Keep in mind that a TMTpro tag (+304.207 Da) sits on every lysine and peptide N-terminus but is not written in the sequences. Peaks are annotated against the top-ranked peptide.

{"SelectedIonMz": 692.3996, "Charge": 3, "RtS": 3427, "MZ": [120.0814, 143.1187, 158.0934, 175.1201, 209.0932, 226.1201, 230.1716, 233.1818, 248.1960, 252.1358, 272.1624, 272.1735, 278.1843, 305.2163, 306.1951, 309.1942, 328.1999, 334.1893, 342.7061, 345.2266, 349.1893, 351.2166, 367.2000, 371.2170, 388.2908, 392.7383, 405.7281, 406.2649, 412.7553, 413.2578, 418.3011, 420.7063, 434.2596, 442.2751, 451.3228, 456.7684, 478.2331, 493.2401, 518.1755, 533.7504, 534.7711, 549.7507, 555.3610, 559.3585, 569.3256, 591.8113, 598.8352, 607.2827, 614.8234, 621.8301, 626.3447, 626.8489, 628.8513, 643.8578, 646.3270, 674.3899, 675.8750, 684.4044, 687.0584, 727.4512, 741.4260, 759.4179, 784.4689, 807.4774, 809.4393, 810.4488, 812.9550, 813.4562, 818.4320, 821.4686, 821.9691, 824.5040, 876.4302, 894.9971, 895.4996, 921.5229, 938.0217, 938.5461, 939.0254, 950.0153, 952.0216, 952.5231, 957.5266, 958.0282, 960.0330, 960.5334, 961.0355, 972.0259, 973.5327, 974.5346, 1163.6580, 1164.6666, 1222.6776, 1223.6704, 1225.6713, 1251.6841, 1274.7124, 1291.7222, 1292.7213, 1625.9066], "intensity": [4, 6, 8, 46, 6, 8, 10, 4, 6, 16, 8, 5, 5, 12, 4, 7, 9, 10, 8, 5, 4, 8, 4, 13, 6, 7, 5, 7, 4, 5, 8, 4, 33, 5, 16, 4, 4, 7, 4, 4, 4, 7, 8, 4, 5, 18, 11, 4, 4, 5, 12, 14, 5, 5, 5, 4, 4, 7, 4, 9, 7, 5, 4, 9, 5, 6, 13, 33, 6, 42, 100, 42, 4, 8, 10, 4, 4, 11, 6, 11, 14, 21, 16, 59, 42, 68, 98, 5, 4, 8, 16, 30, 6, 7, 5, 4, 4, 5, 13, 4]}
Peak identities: 175.1201 is y1, 345.2266 is y3, 559.3585 is y5, 727.4512 is y7, 824.5040 is y8, 412.7553 is y8^2, 938.5461 is y9, 1163.6580 is y11, 1291.7222 is y12, 821.4686 is y15^2, 434.2596 is b1, 784.4689 is b4, 392.7383 is b4^2, 456.7684 is b5^2, 569.3256 is b7^2, 1251.6841 is b8, 626.3447 is b8^2, 809.4393 is b12^2, 158.0934 is y1-17, 328.1999 is y3-17, 807.4774 is y8-17, 921.5229 is y9-17, 812.9550 is y15-17^2, 895.4996 is b5-17, 406.2649 is a1, 272.1624 is TIG internal, 351.2166 is PPR internal, 367.2000 is PPAT internal, 305.2163 is intact tag, 626.8489 is b8^2 isotope
ID: EPPRQPQNPPATIGIR
Confidence: 99%
Next best: none
Monoisotopic mass: 2074.1608 Da; Explained intensity: 29%; Cleavages seen: 10 of 15; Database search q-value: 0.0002; From protein: Telomeric repeat-binding factor 2 (Terf2, E9QM06); Measured neutral mass: 2074.177 Da; Order taken from the database: P2-R4, P6-Q7, P10-A11, G14-I15

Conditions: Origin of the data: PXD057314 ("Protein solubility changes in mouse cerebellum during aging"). The origin of the sample is Mus musculus. Experimental condition: run type: fraction series; material: cerebellum; fraction: 54. Proteolysis was carried out with trypsin. Spectra were recorded on Orbitrap Exploris 480 using HCD fragmentation.